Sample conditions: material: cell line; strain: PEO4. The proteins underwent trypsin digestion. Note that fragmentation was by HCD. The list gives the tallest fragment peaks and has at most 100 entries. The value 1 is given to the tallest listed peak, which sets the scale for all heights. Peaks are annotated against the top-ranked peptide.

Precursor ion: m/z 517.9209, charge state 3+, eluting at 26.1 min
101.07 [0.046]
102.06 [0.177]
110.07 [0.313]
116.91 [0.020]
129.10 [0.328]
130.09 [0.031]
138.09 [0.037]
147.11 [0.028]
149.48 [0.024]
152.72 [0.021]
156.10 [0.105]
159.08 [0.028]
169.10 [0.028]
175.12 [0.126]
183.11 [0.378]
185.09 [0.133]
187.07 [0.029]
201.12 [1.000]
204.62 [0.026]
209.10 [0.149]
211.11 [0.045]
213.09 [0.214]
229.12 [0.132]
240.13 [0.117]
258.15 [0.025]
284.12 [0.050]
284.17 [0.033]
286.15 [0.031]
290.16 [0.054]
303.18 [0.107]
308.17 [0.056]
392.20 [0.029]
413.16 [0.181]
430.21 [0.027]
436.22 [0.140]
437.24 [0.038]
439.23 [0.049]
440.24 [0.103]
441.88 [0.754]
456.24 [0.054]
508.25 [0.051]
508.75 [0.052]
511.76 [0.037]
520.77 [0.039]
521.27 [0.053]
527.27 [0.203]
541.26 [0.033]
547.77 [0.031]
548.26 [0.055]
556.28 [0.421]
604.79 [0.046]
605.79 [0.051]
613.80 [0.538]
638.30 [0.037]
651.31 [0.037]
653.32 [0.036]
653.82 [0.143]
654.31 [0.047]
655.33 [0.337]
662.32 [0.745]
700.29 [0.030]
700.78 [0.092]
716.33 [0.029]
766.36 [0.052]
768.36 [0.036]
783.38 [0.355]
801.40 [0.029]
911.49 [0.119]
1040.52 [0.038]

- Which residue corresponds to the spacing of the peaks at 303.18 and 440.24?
  For a gap of 137.06, the match is histidine (H), with residue mass 137.06.

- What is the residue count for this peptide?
  Its length is 13 residues.

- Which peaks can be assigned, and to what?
  y1: 175.12
y2: 303.18
y3: 440.24
y4: 527.27
y5: 655.33
y6: 783.38
y6++: 392.20
y7: 911.49
y7++: 456.24
y8: 1040.52
y9++: 556.28
y10++: 613.80
y11++: 662.32
y11+++: 441.88
b2: 229.12
y2-NH3: 286.15
y5-NH3: 638.30
y6-NH3: 766.36
y8-H2O++: 511.76
y9-NH3++: 547.77
y10-H2O++: 604.79
y11-H2O++: 653.32
y11-NH3++: 653.82
b2-H2O: 211.11
a1: 102.06
a2: 201.12
internal DA-CO: 159.08
internal PD-CO: 185.09
internal DA: 187.07
internal PD: 213.09
internal EK-H2O: 240.13
internal EK: 258.15
internal PDA: 284.12
internal PDAE: 413.16
internal PDAEK: 541.26
imm Q: 101.07
imm H: 110.07

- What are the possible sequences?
  EVPDAEKQQSHQR, 0.99